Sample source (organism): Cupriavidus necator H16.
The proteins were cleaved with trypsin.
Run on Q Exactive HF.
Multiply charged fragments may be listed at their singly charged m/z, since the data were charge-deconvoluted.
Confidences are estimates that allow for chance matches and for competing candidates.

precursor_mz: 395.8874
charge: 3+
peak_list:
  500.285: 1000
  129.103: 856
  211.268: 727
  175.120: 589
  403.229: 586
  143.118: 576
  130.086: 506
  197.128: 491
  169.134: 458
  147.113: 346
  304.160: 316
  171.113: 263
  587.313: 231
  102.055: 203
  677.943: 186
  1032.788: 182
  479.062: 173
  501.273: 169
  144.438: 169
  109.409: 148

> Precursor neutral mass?
That works out to 1184.640 Da: (m/z − 1.00728) × 3.

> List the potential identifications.
KVEELSPVER [confident]

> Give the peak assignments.
- y1, 175.120
- y2, 304.160
- y3, 403.229
- y4, 500.285
- y5, 587.313
- imm. E, 102.055

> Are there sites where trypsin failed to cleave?
1, after K1.

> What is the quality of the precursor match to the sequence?
The m/z calculates to 395.8873, so the error is +0.2 ppm.

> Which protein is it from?
Transcription antitermination protein NusB (nusB, Q0K7T8), residues 102 to 111.

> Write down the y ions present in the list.
y1, y2, y3, y4 and y5.